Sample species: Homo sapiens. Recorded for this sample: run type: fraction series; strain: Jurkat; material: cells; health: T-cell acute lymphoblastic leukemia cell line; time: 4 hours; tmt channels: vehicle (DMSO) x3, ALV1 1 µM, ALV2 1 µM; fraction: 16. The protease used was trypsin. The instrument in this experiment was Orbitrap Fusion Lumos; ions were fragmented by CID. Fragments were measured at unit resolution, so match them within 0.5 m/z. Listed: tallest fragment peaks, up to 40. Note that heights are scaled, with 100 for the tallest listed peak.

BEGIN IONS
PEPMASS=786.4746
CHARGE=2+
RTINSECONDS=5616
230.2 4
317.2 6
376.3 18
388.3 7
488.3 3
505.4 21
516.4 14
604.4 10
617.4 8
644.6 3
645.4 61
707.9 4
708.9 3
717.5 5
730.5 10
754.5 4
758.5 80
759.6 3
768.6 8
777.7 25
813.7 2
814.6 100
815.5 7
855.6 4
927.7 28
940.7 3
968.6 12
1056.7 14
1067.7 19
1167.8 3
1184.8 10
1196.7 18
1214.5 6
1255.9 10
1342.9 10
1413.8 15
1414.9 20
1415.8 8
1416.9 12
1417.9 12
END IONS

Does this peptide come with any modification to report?
Modified: yes (a TMT 6/10/11-plex tag on the N-terminus and a TMT 6/10/11-plex tag on K10).

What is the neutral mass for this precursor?
1570.935 Da, i.e. (m/z − 1.00728) × 2.

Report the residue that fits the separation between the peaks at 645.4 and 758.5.
The residue mass of leucine or isoleucine (L/I) is 113.1, which matches the gap of 113.1.

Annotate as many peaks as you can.
376.3 is y1 | 505.4 is y2 | 604.4 is y3 | 717.5 is y4 | 814.6 is y5 | 927.7 is y6 | 1056.7 is y7 | 1184.8 is y8 | 1255.9 is y9 | 317.2 is b1 | 388.3 is b2 | 516.4 is b3 | 645.4 is b4 | 758.5 is b5 | 855.6 is b6 | 968.6 is b7 | 1067.7 is b8 | 1196.7 is b9 | 1167.8 is y8-NH3 | 617.4 is a4 | 730.5 is a5 | 940.7 is a7 | 777.7 is parent-H2O²⁺ | 759.6 is b5 13C | 815.5 is y5 13C

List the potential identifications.
[+229.1629]-SAQELPLVEK[+229.1629]
Match confidence: 99%

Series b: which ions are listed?
b1, b2, b3, b4, b5, b6, b7, b8 and b9.

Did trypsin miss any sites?
No.